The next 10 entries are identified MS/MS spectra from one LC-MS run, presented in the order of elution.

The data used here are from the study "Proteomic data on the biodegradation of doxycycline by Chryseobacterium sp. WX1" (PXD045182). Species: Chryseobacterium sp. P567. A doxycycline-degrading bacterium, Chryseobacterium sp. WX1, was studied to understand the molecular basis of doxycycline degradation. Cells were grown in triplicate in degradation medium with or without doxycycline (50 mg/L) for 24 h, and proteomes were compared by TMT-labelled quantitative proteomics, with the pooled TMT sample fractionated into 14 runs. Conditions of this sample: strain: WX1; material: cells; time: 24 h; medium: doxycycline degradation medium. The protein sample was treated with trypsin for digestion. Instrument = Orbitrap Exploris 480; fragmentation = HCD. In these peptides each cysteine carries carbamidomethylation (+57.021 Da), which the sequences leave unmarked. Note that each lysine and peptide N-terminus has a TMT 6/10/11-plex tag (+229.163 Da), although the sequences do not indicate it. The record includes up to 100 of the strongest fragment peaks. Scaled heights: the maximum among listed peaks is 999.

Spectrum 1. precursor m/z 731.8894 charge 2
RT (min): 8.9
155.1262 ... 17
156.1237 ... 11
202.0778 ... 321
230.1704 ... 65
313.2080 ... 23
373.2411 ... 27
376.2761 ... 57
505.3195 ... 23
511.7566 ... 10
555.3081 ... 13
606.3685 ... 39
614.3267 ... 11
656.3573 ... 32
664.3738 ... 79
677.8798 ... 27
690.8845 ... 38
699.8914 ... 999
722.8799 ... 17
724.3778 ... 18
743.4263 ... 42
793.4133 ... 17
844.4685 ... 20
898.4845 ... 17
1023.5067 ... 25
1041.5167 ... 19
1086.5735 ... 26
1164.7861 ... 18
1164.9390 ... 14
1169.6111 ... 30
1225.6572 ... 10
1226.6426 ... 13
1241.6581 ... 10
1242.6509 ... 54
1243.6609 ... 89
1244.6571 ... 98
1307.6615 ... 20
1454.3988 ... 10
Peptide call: M[+15.9949]NQTHTEK (probable)
Elemental formula: C55[13C]8H105N15[15N]2O20S
Order not fixed by the main ion series: N2-Q3
Interpreted peaks: 230.1704 whole tag, 376.2761 y1+, 505.3195 y2+, 555.3081 b3-CH4SO+, 606.3685 y3+, 656.3573 b4-CH4SO+, 699.8914 parent-CH4SO++, 722.8799 parent-H2O++, 743.4263 y4+, 793.4133 b5-CH4SO+, 844.4685 y5+, 1023.5067 b7-CH4SO+, 1086.5735 y7+

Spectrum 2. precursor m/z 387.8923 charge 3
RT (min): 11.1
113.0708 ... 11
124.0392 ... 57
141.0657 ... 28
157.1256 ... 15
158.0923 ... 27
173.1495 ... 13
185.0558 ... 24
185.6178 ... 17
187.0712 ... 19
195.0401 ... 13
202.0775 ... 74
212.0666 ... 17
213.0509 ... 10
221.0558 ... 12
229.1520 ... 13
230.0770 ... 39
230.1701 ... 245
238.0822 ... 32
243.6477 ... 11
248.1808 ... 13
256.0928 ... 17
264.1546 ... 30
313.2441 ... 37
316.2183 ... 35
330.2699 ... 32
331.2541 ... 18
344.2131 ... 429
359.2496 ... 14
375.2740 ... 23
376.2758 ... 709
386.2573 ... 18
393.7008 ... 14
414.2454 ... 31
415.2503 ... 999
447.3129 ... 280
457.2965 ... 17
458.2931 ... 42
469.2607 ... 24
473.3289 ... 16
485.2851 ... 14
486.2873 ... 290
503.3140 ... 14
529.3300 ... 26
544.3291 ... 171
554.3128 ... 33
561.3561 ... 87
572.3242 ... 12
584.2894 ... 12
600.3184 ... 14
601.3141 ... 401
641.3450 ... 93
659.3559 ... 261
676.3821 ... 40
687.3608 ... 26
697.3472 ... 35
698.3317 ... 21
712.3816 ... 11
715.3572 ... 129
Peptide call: NAADNAK (secure)
Elemental formula: C43[13C]8H86N12[15N]2O16
Order not fixed by the main ion series: none
Interpreted peaks: 187.0712 internal AD, 230.0770 internal DN, 230.1701 whole tag, 316.2183 a1+, 344.2131 b1+, 359.2496 y1-NH3+, 376.2758 y1+, 415.2503 b2+, 447.3129 y2+, 458.2931 a3+, 469.2607 b3-NH3+, 486.2873 b3+, 544.3291 y3-NH3+, 561.3561 y3+, 584.2894 b4-NH3+, 601.3141 b4+, 659.3559 y4-NH3+, 676.3821 y4+, 687.3608 a5+, 697.3472 b5-H2O+, 698.3317 b5-NH3+, 715.3572 b5+

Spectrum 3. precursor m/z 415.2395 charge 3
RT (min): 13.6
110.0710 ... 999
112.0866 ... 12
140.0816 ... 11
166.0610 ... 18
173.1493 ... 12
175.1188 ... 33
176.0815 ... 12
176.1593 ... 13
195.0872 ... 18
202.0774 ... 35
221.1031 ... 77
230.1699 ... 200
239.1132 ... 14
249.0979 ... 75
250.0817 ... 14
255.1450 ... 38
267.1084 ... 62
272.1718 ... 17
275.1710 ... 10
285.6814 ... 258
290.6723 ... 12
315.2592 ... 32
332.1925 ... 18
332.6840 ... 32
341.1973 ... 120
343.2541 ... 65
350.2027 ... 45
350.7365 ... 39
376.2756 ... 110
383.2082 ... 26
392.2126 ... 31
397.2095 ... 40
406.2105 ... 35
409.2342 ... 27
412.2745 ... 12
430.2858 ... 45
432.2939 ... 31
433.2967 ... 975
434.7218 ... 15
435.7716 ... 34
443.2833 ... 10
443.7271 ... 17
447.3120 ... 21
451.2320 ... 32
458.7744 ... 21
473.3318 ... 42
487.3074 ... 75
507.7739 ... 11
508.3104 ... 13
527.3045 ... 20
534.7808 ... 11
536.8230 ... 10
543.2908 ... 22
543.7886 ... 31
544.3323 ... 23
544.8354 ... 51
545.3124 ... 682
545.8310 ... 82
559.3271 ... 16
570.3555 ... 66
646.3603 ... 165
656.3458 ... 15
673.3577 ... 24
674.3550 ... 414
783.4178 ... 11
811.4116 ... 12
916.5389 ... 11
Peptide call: LSDEHGK (secure)
Elemental formula: C48[13C]8H92N12[15N]2O17
Order not fixed by the main ion series: none
Interpreted peaks: 110.0710 imm(H), 195.0872 internal HG, 230.1699 whole tag, 239.1132 internal EH-CO, 249.0979 internal EH-H2O, 267.1084 internal EH, 285.6814 y3++, 315.2592 a1+, 341.1973 y4-H2O++, 343.2541 b1+, 350.2027 y4++, 376.2756 y1+, 397.2095 b5-H2O++, 406.2105 b5++, 409.2342 parent-H2O+++, 412.2745 b2-H2O+, 430.2858 b2+, 433.2967 y2+, 434.7218 b6++, 451.2320 y6++, 527.3045 b3-H2O+, 545.3124 b3+, 570.3555 y3+, 646.3603 a4+, 656.3458 b4-H2O+, 674.3550 b4+, 783.4178 a5+, 811.4116 b5+

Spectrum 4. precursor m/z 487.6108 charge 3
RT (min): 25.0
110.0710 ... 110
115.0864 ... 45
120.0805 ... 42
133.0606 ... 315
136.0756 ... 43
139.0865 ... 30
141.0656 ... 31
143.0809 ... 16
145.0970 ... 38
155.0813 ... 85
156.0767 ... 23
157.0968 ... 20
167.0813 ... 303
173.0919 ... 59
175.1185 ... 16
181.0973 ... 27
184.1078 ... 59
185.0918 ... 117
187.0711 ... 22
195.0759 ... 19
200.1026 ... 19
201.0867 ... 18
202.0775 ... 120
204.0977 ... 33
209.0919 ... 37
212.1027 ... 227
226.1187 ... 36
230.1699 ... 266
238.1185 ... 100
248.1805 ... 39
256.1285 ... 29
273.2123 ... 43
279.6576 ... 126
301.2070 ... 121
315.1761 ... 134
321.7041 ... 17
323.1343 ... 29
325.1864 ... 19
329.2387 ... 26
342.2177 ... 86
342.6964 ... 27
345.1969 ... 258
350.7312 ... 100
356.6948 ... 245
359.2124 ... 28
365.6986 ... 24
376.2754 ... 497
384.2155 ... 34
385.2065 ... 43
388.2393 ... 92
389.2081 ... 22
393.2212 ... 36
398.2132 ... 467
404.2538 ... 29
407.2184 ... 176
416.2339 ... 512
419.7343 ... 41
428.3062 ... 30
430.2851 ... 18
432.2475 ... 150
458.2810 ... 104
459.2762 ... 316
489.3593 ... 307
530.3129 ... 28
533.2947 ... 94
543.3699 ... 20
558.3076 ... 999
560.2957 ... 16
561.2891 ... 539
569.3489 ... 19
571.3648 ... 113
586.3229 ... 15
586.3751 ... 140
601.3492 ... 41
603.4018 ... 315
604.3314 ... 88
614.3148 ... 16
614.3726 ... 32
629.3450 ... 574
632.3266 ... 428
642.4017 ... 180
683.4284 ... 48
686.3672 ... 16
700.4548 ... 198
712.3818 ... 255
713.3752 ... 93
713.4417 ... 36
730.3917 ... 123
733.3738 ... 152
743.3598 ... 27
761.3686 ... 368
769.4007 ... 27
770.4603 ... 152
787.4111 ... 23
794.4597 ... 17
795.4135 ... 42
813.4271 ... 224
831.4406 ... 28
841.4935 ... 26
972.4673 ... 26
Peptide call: AMEAEPNLK (secure)
Elemental formula: C58[13C]8H111N13[15N]2O19S
Order not fixed by the main ion series: none
Interpreted peaks: 230.1699 whole tag, 273.2123 a1+, 301.2070 b1+, 325.1864 internal PNL, 342.2177 y4-NH3++, 350.7312 y4++, 376.2754 y1+, 404.2538 a2+, 432.2475 b2+, 489.3593 y2+, 533.2947 a3+, 561.2891 b3+, 586.3751 y3-NH3+, 603.4018 y3+, 604.3314 a4+, 614.3148 b4-H2O+, 632.3266 b4+, 683.4284 y4-NH3+, 700.4548 y4+, 733.3738 a5+, 743.3598 b5-H2O+, 761.3686 b5+, 972.4673 b7+

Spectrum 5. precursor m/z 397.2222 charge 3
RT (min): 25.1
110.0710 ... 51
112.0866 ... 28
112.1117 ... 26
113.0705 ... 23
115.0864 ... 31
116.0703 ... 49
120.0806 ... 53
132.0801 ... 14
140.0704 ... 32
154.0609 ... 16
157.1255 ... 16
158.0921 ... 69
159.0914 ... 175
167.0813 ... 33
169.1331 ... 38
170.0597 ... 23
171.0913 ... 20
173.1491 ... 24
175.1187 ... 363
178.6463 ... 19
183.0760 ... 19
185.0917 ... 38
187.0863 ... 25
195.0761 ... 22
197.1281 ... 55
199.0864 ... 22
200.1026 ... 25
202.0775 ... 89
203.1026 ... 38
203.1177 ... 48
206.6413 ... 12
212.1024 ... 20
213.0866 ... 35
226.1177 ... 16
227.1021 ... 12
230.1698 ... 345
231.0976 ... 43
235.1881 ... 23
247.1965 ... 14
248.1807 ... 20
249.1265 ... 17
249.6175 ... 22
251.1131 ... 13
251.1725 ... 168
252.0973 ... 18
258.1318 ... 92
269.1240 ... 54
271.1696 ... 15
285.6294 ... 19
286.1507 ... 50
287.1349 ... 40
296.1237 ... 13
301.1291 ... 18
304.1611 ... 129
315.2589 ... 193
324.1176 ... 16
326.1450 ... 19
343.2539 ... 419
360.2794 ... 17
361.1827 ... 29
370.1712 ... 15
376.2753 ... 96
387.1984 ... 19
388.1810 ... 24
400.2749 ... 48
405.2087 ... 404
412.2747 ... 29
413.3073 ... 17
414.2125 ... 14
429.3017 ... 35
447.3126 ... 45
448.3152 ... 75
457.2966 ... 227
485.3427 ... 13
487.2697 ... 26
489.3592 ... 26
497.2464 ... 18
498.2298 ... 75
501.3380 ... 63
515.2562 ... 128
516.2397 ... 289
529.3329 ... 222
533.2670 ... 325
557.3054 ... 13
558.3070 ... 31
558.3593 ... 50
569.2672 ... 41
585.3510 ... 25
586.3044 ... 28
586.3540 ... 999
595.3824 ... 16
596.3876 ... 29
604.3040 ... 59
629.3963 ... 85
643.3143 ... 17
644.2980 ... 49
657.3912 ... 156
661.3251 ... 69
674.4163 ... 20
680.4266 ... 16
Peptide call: LWGAQTER (secure)
Elemental formula: C50[13C]4H85N14[15N]O15
Order not fixed by the main ion series: none
Interpreted peaks: 112.0866 imm(R-NH3), 158.0921 y1-NH3+, 159.0914 imm(W), 175.1187 y1+, 200.1026 internal AQ, 203.1026 internal TE-CO, 213.0866 internal TE-H2O, 230.1698 whole tag, 231.0976 internal TE, 258.1318 y4-H2O++, 286.1507 y2-H2O+, 287.1349 y2-NH3+, 304.1611 y2+, 315.2589 a1+, 343.2539 b1+, 387.1984 y3-H2O+, 388.1810 y3-NH3+, 405.2087 y3+, 501.3380 a2+, 515.2562 y4-H2O+, 516.2397 y4-NH3+, 529.3329 b2+, 533.2670 y4+, 558.3593 a3+, 586.3540 b3+, 604.3040 y5+, 629.3963 a4+, 643.3143 y6-H2O+, 644.2980 y6-NH3+, 657.3912 b4+, 661.3251 y6+

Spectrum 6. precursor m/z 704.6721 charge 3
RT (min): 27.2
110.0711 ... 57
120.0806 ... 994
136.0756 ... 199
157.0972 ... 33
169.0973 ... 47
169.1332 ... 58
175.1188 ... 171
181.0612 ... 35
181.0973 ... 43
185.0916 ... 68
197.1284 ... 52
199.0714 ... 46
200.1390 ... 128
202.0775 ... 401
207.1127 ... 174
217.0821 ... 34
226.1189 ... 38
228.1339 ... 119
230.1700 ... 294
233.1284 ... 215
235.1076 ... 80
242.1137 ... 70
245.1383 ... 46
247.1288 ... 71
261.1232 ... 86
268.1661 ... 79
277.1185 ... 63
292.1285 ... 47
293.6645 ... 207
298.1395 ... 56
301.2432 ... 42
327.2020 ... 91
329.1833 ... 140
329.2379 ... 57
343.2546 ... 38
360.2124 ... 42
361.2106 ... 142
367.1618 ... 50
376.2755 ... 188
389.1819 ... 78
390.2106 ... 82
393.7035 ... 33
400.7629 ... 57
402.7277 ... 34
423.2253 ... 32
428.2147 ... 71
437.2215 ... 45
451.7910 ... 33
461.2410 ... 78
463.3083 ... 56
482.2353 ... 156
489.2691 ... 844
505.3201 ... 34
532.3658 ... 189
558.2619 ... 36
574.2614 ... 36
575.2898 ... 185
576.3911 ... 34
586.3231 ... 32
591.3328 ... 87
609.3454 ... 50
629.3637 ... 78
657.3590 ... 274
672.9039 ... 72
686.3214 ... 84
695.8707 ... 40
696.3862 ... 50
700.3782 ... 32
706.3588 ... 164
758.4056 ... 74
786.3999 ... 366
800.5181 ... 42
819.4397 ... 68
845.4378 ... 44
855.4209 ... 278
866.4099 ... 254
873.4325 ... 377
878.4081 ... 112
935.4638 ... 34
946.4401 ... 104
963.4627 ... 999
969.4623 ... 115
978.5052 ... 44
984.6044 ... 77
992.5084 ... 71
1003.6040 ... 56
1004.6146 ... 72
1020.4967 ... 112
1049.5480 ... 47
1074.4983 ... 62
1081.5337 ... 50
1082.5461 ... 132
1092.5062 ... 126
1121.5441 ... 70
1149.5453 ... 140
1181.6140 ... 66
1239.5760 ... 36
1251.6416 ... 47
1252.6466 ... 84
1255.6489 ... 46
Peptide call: MQPAESFEPYQNASQR (secure)
Elemental formula: C88[13C]4H139N24[15N]O30S
Order not fixed by the main ion series: Y10-Q11, N12-A13, S14-Q15
Interpreted peaks: 120.0806 imm(F), 136.0756 imm(Y), 169.0973 internal PA, 175.1188 y1+, 199.0714 internal ES-H2O, 207.1127 internal SF-CO, 217.0821 internal ES, 226.1189 internal QP, 230.1700 whole tag, 233.1284 internal PY-CO, 235.1076 internal SF, 261.1232 internal PY, 277.1185 internal FE, 292.1285 internal YQ, 298.1395 internal PAE, 361.2106 b1+, 389.1819 internal PYQ, 390.2106 y3+, 482.2353 y8++, 489.2691 b2+, 558.2619 y5-NH3+, 574.2614 internal PYQNA, 575.2898 y5+, 586.3231 b3+, 629.3637 a4+, 657.3590 b4+, 686.3214 y6-NH3+, 758.4056 a5+, 786.3999 b5+, 845.4378 a6+, 855.4209 b6-H2O+, 866.4099 y7+, 873.4325 b6+, 946.4401 y8-NH3+, 963.4627 y8+, 992.5084 a7+, 1020.4967 b7+, 1074.4983 y9-H2O+, 1092.5062 y9+, 1121.5441 a8+, 1149.5453 b8+, 1239.5760 y10+

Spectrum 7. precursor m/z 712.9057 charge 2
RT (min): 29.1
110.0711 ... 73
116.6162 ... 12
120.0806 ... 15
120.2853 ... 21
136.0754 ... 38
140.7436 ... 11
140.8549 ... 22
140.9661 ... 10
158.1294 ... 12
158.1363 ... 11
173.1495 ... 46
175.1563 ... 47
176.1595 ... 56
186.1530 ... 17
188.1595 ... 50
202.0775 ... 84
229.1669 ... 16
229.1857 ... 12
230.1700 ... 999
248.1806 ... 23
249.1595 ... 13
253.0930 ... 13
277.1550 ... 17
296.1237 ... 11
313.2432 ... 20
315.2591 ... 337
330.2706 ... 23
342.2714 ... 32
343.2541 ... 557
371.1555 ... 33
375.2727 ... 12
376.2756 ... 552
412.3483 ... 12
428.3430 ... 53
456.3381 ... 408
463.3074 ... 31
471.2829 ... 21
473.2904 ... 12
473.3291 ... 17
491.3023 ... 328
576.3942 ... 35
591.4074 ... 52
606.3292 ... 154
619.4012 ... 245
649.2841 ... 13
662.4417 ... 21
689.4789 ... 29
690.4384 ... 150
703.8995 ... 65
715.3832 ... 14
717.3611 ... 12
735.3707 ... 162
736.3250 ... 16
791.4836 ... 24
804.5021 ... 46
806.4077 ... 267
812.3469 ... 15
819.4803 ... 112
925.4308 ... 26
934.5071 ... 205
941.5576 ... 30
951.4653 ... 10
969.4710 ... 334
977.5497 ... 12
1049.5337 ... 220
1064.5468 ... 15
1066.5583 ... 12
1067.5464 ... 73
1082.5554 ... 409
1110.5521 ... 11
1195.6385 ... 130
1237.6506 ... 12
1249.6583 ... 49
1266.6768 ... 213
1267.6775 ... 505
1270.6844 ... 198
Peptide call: ILYAEDDK (secure)
Elemental formula: C59[13C]8H107N11[15N]2O20
Order not fixed by the main ion series: none
Interpreted peaks: 136.0754 imm(Y), 230.1700 whole tag, 249.1595 internal LY-CO, 277.1550 internal LY, 315.2591 a1+, 343.2541 b1+, 376.2756 y1+, 428.3430 a2+, 456.3381 b2+, 473.2904 y2-H2O+, 491.3023 y2+, 591.4074 a3+, 606.3292 y3+, 619.4012 b3+, 662.4417 a4+, 690.4384 b4+, 703.8995 parent-H2O++, 717.3611 y4-H2O+, 735.3707 y4+, 791.4836 a5+, 806.4077 y5+, 819.4803 b5+, 934.5071 b6+, 951.4653 y6-H2O+, 969.4710 y6+, 1049.5337 b7+, 1064.5468 y7-H2O+, 1082.5554 y7+

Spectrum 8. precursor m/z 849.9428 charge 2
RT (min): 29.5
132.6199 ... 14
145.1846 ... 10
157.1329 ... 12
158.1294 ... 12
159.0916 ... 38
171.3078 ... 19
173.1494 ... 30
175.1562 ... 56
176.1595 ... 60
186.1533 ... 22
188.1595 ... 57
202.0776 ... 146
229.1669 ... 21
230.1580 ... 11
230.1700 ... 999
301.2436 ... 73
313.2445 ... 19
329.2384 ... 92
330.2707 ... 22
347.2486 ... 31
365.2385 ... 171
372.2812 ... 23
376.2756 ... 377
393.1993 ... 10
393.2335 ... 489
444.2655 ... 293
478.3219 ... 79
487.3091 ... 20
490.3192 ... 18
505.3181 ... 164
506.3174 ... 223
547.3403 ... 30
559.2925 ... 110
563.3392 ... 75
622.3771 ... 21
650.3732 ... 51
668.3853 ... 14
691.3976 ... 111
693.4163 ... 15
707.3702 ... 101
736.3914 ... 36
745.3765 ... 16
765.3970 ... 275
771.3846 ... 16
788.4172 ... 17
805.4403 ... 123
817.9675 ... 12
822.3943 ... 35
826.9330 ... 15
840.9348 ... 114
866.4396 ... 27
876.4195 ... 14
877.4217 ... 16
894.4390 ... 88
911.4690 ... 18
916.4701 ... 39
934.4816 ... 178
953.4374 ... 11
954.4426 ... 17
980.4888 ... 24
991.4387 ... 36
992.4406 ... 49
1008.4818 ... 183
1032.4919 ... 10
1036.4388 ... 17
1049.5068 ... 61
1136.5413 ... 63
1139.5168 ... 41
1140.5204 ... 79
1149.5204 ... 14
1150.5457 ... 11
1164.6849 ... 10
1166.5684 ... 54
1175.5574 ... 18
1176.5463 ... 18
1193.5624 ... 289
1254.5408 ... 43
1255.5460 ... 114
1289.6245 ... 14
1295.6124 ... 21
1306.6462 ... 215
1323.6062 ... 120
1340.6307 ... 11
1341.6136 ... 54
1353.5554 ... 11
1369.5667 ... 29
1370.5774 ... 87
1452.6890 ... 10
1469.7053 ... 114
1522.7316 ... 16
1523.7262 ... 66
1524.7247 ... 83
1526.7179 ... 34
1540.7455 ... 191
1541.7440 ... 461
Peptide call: YIGSDENWEK (secure)
Elemental formula: C71[13C]8H117N15[15N]2O24
Order not fixed by the main ion series: none
Interpreted peaks: 159.0916 imm(W), 230.1700 whole tag, 365.2385 a1+, 376.2756 y1+, 393.2335 b1+, 478.3219 a2+, 487.3091 y2-H2O+, 505.3181 y2+, 506.3174 b2+, 563.3392 b3+, 622.3771 a4+, 650.3732 b4+, 691.3976 y3+, 765.3970 b5+, 788.4172 y4-NH3+, 805.4403 y4+, 840.9348 parent-H2O++, 866.4396 a6+, 894.4390 b6+, 916.4701 y5-H2O+, 934.4816 y5+, 980.4888 a7+, 1008.4818 b7+, 1032.4919 y6-NH3+, 1049.5068 y6+, 1136.5413 y7+, 1175.5574 y8-H2O+, 1176.5463 b8-H2O+, 1193.5624 y8+, 1289.6245 y9-NH3+, 1295.6124 a9+, 1306.6462 y9+, 1323.6062 b9+

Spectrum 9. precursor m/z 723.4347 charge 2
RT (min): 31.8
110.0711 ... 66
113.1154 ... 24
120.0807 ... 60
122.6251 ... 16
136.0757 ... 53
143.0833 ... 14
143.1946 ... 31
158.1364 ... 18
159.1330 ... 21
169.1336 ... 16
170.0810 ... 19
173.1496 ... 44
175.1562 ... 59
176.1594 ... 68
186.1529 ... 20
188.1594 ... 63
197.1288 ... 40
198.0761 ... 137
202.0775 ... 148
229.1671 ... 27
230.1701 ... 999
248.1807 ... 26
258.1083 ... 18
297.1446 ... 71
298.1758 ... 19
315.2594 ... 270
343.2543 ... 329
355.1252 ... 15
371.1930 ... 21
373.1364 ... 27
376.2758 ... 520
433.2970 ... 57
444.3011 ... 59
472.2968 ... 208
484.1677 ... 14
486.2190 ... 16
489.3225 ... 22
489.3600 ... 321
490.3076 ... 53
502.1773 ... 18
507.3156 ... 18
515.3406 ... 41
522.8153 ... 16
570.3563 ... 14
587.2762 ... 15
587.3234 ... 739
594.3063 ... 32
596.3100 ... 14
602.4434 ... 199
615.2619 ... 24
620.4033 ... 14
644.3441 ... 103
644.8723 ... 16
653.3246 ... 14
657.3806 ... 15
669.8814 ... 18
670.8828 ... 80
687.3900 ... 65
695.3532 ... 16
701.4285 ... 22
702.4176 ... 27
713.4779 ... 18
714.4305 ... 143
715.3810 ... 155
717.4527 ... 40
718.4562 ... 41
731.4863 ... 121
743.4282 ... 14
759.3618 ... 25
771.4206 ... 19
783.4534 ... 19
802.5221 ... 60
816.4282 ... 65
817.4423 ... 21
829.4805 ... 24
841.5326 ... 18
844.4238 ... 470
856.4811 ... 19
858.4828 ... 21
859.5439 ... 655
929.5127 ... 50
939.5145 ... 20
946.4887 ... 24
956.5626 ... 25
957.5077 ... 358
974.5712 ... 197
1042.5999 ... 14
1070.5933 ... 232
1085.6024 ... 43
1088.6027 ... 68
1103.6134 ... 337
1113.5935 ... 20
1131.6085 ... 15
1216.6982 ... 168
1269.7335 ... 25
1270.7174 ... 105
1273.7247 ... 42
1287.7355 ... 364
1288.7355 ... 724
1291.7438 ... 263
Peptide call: IEDGAEILK (secure)
Elemental formula: C59[13C]8H114N12[15N]2O20
Order not fixed by the main ion series: none
Interpreted peaks: 230.1701 whole tag, 258.1083 internal GAE, 315.2594 a1+, 343.2543 b1+, 371.1930 internal GAEI, 373.1364 internal EDGA, 376.2758 y1+, 444.3011 a2+, 472.2968 b2+, 489.3600 y2+, 587.3234 b3+, 602.4434 y3+, 644.3441 b4+, 687.3900 a5+, 713.4779 y4-H2O+, 714.4305 parent-H2O++, 715.3810 b5+, 731.4863 y4+, 802.5221 y5+, 816.4282 a6+, 841.5326 y6-H2O+, 844.4238 b6+, 859.5439 y6+, 929.5127 a7+, 956.5626 y7-H2O+, 957.5077 b7+, 974.5712 y7+, 1042.5999 a8+, 1070.5933 b8+, 1085.6024 y8-H2O+, 1103.6134 y8+

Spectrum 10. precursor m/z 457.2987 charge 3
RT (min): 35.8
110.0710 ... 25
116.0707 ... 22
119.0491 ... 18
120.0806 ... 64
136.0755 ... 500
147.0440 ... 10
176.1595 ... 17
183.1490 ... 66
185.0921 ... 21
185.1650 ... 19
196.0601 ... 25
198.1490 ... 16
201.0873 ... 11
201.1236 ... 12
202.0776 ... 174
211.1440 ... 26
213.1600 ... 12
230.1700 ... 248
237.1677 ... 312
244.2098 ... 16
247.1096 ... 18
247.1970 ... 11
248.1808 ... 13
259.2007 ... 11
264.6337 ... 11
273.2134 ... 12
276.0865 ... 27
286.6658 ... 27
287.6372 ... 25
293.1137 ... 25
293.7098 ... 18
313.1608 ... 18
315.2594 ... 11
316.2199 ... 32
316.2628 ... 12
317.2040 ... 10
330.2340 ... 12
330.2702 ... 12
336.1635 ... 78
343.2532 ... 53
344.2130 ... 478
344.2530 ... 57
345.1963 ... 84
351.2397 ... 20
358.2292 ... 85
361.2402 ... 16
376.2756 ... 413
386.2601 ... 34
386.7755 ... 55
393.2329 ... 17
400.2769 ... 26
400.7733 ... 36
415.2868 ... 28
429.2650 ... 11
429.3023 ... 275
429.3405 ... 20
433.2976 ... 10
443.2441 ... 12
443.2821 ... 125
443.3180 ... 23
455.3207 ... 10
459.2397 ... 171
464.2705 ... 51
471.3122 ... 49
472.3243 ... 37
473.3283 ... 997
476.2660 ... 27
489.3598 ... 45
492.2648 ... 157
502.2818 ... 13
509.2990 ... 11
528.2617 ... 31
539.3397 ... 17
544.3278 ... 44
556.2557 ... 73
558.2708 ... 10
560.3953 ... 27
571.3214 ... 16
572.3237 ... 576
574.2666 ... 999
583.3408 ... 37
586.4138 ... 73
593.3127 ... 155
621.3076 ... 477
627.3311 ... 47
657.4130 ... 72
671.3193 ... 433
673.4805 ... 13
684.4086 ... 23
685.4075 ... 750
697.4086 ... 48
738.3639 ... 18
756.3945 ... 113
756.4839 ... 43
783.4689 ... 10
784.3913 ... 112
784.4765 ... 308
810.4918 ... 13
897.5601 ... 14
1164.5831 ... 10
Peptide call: NVELVLPK (secure)
Elemental formula: C58[13C]8H114N12[15N]2O16
Order not fixed by the main ion series: none
Interpreted peaks: 183.1490 internal LP-CO, 185.1650 internal LV-CO, 211.1440 internal LP, 213.1600 internal LV, 230.1700 whole tag, 237.1677 y2++, 293.7098 y3++, 316.2199 a1+, 344.2130 b1+, 376.2756 y1+, 415.2868 a2+, 443.2821 b2+, 455.3207 y2-H2O+, 473.3283 y2+, 544.3278 a3+, 572.3237 b3+, 586.4138 y3+, 657.4130 a4+, 685.4075 b4+, 756.4839 a5+, 784.4765 b5+, 897.5601 b6+